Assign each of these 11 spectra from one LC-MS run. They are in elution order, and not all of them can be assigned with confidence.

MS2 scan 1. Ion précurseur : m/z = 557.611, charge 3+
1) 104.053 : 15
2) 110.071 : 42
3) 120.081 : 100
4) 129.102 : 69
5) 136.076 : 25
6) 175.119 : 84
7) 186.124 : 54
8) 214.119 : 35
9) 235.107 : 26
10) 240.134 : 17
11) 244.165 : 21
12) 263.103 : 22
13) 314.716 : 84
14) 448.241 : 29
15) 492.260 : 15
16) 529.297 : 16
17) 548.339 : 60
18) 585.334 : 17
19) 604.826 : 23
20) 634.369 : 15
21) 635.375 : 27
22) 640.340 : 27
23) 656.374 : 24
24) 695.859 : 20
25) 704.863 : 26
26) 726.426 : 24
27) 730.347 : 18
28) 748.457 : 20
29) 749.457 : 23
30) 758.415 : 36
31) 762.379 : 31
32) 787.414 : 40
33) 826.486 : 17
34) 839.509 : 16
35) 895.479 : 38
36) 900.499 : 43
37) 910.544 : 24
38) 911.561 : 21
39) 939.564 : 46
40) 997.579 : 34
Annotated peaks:
y1 +R: 175.119
y6: 758.415
y7 +H: 895.479
y7++: 448.241
y10++ +AEL: 604.826
y11++ +A: 640.340
y12++ +E: 704.863
y13++ +D: 762.379
b2 +FD: 263.103
y12-H2O++: 695.859
a2: 235.107
imm(H): 110.071
imm(F): 120.081
Best candidate: FDEAAELHEQQVVR
Confidence: 99%

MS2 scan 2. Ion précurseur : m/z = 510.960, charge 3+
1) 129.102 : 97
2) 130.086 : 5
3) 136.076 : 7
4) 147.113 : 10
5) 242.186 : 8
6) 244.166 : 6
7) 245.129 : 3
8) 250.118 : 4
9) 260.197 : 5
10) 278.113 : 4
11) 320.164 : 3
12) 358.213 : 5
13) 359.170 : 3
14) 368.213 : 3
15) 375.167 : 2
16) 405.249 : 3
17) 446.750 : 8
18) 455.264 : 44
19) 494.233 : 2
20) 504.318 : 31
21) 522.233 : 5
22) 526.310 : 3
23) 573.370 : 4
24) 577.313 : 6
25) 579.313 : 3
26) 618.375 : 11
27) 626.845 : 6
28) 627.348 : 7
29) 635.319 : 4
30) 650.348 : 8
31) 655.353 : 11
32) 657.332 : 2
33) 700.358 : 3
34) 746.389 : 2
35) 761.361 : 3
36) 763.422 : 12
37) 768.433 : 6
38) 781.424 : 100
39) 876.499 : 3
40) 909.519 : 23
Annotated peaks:
y1 +K: 147.113
y2 +P: 244.166
y5 +TYA: 579.313
y6 +A: 650.348
b4: 526.310
b5 +E: 655.353
b6 +I: 768.433
y1-H2O: 129.102
y1-NH3: 130.086
imm(Y): 136.076
Best candidate: IRQQEILATYAPK
Confidence: 90%
Another precursor seems to contribute: IKYNPFLK (2+, m/z 511.81): b2 242.186, y2 260.197, b3 405.249, y4 504.318, y6 781.424, b7 876.499, y7 909.519

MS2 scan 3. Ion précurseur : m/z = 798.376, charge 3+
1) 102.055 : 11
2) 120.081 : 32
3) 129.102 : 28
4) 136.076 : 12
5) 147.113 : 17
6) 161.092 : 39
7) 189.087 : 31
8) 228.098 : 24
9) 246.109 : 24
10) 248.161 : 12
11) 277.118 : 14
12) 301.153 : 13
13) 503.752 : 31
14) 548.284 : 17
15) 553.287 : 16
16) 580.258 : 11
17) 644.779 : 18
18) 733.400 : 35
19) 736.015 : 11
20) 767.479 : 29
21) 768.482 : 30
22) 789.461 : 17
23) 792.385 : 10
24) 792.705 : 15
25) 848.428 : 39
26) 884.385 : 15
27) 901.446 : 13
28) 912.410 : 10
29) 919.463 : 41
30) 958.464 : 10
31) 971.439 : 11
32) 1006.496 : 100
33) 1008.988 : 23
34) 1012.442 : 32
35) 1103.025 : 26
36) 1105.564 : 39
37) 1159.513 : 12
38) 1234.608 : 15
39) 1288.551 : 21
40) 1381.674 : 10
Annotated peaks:
y1 +K: 147.113
y2 +T: 248.161
y4 +NW: 548.284
y6 +GK: 733.400
y7 +D: 848.428
y8 +A: 919.463
y9 +S: 1006.496
y9++: 503.752
y10 +V: 1105.564
y10++: 553.287
y11 +E: 1234.608
y12 +F: 1381.674
y16++: 958.464
y17++ +T: 1008.988
y19++ +GM: 1103.025
b2 +TS: 189.087
b3 +G: 246.109
b8: 884.385
b9 +Q: 1012.442
b10 +F: 1159.513
b10++: 580.258
b11 +E: 1288.551
b11++: 644.779
y1-H2O: 129.102
y8-H2O: 901.446
b3-H2O: 228.098
b18-H2O++: 971.439
a2: 161.092
precursor-NH3+++: 792.705
FE internal: 277.118
DGK internal: 301.153
imm(E): 102.055
imm(F): 120.081
imm(Y): 136.076
Best candidate: TSGMTDKYQFEVSADGKNWTK
Confidence: 99%

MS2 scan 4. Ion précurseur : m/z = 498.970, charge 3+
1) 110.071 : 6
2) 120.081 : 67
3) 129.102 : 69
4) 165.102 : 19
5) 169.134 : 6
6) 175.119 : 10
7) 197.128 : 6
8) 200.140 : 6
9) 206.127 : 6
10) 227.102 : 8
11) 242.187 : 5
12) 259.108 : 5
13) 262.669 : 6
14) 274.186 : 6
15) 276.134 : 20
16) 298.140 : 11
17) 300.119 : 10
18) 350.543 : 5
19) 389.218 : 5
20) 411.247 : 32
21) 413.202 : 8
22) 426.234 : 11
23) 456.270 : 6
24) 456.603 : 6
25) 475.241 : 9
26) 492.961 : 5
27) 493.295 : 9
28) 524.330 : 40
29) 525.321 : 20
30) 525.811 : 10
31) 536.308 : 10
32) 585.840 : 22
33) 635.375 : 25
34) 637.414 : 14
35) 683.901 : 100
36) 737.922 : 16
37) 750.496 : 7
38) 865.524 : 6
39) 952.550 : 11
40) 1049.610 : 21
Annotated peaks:
y1 +R: 175.119
y4 +GWG: 475.241
y9++: 536.308
y10++ +V: 585.840
y11++ +V: 635.375
y12++ +P: 683.901
y12+++: 456.270
precursor-H2O+++: 492.961
precursor-NH3+++: 493.295
y12+++ isotope: 456.603
Best candidate: KPVVLVIRDGWGR
Confidence: 99%
Another precursor seems to contribute: FQLKPEAKPSDLIIHVR (4+, m/z 498.54): y2 274.186, b2 276.134, b3 389.218, y3 411.247, y4 524.330, y5 637.414, y6 750.496, y7 865.524, y9 1049.610

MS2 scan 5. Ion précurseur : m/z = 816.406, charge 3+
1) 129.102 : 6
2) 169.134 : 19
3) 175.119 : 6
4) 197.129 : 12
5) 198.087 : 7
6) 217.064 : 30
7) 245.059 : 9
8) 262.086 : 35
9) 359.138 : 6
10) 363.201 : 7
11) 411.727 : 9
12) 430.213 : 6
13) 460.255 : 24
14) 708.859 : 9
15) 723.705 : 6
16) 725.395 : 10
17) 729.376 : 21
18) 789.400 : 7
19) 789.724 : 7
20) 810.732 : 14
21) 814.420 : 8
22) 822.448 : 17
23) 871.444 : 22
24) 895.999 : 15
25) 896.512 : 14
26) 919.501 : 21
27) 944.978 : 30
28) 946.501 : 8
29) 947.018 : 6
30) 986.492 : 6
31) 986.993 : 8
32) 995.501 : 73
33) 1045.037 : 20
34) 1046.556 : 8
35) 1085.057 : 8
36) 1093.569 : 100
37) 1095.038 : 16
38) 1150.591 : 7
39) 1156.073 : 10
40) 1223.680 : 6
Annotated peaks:
y1 +R: 175.119
y15++: 814.420
y16++ +N: 871.444
y17++ +F: 944.978
y18++ +T: 995.501
y19++ +V: 1045.037
y20++ +P: 1093.569
y20+++: 729.376
y21++ +N: 1150.591
b2 +M[+15.9949]N: 262.086
b3 +P: 359.138
y18-H2O++: 986.492
y18-NH3++: 986.993
y20-NH3++: 1085.057
b2-CH4SO: 198.087
b2-NH3: 245.059
precursor-NH3+++: 810.732
PV-CO internal: 169.134
PV internal: 197.129
Best candidate: M[+15.9949]NPVTFNCTVLRDGHQSLAATR
Confidence: 90%

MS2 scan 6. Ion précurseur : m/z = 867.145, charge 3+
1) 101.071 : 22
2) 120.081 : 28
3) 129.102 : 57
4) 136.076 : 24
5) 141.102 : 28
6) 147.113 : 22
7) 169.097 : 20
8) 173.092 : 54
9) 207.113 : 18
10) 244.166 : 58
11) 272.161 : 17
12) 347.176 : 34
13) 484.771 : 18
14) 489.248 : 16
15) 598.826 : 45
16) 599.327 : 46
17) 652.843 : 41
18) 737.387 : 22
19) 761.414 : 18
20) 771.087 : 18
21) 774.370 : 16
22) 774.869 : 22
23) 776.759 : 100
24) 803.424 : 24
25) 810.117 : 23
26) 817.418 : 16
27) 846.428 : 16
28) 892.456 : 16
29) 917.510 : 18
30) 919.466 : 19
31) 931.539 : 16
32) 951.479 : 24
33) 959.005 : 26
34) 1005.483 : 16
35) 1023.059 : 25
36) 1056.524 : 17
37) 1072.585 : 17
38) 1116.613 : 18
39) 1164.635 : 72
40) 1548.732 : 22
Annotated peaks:
y1 +K: 147.113
y7: 803.424
y8 +K: 931.539
y17++: 959.005
y18++ +K: 1023.059
y19++ +V: 1072.585
y21++ +PS: 1164.635
y21+++: 776.759
b2 +TA: 173.092
b3 +V: 272.161
y1-H2O: 129.102
b10-H2O: 1056.524
a3: 244.166
imm(F): 120.081
Best candidate: TAVPSVKEFDEPLAALKANRDLSK
Confidence: 90%

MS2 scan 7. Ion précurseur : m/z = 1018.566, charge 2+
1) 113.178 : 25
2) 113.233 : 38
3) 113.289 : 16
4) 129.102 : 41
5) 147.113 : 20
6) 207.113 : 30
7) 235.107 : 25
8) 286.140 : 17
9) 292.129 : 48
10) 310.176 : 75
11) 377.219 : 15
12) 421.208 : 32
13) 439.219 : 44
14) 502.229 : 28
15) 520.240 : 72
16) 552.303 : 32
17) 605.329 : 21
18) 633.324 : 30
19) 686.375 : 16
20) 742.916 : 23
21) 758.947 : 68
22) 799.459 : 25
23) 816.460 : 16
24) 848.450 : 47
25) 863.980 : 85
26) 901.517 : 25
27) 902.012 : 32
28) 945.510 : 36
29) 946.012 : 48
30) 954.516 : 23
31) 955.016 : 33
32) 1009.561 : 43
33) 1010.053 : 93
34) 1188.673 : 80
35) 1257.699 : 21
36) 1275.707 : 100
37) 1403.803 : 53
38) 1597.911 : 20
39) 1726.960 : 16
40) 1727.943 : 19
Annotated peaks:
y1 +K: 147.113
y2 +Y: 310.176
y3 +E: 439.219
y4 +I: 552.303
y10: 1188.673
y11 +S: 1275.707
y12 +K: 1403.803
y13++ +I: 758.947
y14++ +D: 816.460
y16++ +GL: 901.517
b2 +SF: 235.107
b3 +G: 292.129
b5 +LD: 520.240
b6 +I: 633.324
b8 +KS: 848.450
b9 +P: 945.510
b12 +GRV: 1257.699
b13++ +N: 686.375
b14++ +I: 742.916
b15 +I: 1597.911
b15++: 799.459
b16 +E: 1726.960
b16++: 863.980
y1-H2O: 129.102
y3-H2O: 421.208
b5-H2O: 502.229
a2: 207.113
a6: 605.329
precursor-H2O++: 1009.561
precursor-NH3++: 1010.053
GLD internal: 286.140
y16++ isotope: 902.012
Best candidate: SFGLDIKSPGRVNIIEYK
Confidence: 99%

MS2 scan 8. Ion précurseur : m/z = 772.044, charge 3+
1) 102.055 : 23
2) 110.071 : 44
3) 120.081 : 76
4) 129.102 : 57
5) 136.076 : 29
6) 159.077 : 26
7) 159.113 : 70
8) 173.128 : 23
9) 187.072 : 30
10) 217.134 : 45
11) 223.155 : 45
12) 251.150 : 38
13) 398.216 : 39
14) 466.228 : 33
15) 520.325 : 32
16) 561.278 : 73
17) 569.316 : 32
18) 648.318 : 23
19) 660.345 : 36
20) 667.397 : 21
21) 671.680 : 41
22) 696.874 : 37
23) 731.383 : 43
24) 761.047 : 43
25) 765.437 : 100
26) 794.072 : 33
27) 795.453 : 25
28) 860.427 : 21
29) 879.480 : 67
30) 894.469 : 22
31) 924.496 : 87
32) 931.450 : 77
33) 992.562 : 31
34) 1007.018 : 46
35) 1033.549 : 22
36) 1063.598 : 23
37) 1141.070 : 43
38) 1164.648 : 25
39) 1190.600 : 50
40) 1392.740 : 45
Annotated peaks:
y5: 648.318
y7 +PW: 931.450
y7++: 466.228
y17++: 1007.018
y17+++: 671.680
b2 +DA: 187.072
a2: 159.077
imm(E): 102.055
Best candidate: DADPESQAAKKLEPWIDNMR
Confidence: 60%
Another precursor seems to contribute: HIGVIFQEPMTALNPVHSIGR (3+, m/z 772.75): b2 251.150, b5 520.325, y5 569.316, b6 667.397, y7 765.437, b7 795.453, y8 879.480, b8 924.496, y9 992.562, y10 1063.598, y11 1164.648, y13 1392.740

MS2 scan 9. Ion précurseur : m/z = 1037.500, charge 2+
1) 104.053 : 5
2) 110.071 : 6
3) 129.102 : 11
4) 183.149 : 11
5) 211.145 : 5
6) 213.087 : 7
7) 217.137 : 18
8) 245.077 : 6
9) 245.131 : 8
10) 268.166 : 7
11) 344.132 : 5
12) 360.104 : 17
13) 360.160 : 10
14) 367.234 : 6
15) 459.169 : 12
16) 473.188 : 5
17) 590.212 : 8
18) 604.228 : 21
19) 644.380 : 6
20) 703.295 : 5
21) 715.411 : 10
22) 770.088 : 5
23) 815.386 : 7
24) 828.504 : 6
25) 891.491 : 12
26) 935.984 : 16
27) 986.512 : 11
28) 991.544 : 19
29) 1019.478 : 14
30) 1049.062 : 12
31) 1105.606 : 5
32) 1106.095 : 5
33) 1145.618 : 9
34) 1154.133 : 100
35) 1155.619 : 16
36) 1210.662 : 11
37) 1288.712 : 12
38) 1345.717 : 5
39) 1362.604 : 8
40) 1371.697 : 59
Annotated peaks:
y6: 644.380
y7 +A: 715.411
y8 +L: 828.504
y13: 1371.697
b2 +MI: 245.131
b3 +D: 360.160
b5 +ED: 604.228
b6 +V: 703.295
y1-H2O: 129.102
a2: 217.137
DED internal: 360.104
IDED internal: 473.188
imm(M): 104.053
Best candidate: MIDEDVPCEDVLAQLNAAK
Confidence: 90%

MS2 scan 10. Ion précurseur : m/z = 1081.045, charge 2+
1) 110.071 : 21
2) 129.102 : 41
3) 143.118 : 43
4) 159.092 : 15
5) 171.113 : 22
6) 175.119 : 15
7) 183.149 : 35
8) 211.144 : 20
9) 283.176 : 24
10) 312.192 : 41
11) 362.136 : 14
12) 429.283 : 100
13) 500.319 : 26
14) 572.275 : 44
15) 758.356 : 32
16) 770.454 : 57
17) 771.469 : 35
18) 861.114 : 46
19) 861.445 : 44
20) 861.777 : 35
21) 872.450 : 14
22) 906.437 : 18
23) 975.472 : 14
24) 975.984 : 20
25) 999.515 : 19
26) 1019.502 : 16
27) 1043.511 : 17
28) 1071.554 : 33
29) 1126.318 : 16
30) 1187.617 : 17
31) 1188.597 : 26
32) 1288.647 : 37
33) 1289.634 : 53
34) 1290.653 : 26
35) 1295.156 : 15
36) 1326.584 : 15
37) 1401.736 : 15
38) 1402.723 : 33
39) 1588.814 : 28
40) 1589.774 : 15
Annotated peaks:
y1 +R: 175.119
y11: 1188.597
Best candidate: LNQTSTAKEDIAASADEQLR
Confidence: 60%

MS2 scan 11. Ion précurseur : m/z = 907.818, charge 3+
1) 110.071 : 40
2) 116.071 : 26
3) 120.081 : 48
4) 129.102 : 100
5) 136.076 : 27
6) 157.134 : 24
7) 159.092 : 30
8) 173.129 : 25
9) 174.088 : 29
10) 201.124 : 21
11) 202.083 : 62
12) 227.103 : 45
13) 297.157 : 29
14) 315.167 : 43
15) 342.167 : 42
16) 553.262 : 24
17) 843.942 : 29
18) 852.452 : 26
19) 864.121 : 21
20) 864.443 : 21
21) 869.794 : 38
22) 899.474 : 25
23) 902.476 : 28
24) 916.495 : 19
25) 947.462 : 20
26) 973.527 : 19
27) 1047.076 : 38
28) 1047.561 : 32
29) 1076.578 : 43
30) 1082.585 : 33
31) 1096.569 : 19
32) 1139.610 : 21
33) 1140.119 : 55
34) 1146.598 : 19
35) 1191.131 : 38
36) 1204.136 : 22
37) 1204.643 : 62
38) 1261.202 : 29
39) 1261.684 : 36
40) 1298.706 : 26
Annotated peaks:
y1 +P: 116.071
y3 +PE: 342.167
y5 +PN: 553.262
y8 +EKH: 947.462
y14++: 852.452
y15++ +K: 916.495
y19++: 1139.610
y20++ +E: 1204.136
y22+++ +SL: 869.794
b2 +NS: 202.083
b3 +L: 315.167
y2-H2O: 227.103
b3-H2O: 297.157
b18-NH3++: 1076.578
a2: 174.088
SL-CO internal: 173.129
SL internal: 201.124
imm(H): 110.071
imm(F): 120.081
imm(W): 159.092
y19++ isotope: 1140.119
Best candidate: NSLESVFLKSLLEWKEKHPNPEP
Confidence: 90%

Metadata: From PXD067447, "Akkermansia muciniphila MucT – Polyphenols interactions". Biological source: Akkermansia muciniphila ATCC BAA-835. The sample: strain: MucT (ATCC BAA-835); material: cells; medium: basal medium; treatment: vehicle control; time: 21 h. Cleavage enzyme: trypsin. Fragmentation: HCD; instrument: Orbitrap Exploris 480.